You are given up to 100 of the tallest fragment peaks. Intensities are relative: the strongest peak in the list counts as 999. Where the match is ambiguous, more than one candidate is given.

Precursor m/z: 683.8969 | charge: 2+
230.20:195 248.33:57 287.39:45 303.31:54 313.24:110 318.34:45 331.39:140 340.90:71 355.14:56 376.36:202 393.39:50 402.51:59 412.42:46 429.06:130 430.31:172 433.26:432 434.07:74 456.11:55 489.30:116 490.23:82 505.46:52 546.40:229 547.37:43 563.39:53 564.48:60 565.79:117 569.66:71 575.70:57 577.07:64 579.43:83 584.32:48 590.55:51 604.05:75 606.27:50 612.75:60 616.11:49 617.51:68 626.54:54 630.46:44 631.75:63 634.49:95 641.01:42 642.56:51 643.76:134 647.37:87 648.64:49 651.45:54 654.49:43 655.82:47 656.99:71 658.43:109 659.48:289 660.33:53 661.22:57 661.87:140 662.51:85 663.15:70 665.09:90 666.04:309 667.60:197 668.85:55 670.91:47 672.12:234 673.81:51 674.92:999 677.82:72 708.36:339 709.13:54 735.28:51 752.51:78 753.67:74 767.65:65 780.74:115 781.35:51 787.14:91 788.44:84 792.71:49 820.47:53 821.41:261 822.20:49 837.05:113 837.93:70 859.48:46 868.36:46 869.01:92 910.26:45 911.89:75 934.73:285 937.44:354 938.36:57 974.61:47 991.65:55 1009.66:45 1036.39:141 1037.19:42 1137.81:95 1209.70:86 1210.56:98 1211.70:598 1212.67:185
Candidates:
1) [+229.1629]-TVC[+45.9877]ELLGK[+229.1629]	99%
Modifications: a TMT 6/10/11-plex tag on the N-terminus, methylthio (MMTS) blocking on C3 and a TMT 6/10/11-plex tag on K8; Monoisotopic mass: 1365.7766 Da; Error: +2.0 ppm; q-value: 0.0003; Species: Homo sapiens; Precursor neutral mass: 1365.779 Da; Residues whose order the peaks leave open: none
Identified fragments:
303.31: a1
331.39: b1
376.36: y1
412.42: b2-H2O
430.31: b2
433.26: y2
434.07: y2 13C
546.40: y3
547.37: y3 13C
579.43: b3
659.48: y4
660.33: y4 13C
674.92: precursor-H2O²⁺
708.36: b4
788.44: y5
821.41: b5
934.73: b6
937.44: y6
938.36: y6 13C
991.65: b7
1036.39: y7
1037.19: y7 13C

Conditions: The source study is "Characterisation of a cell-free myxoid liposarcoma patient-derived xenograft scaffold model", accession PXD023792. The sample comes from Homo sapiens. The study builds a cell-free 3D model of myxoid liposarcoma by decellularising patient-derived xenograft tumours grown in nude mice. Mass spectrometry characterised the protein composition of the scaffolds (four replicates), which were then repopulated with sarcoma cells with or without FUS::DDIT3 expression and studied by RNA sequencing. Proteins were proteolysed with trypsin. Run on Orbitrap Fusion, fragmented with CID. Fragment tolerance: 0.5 m/z.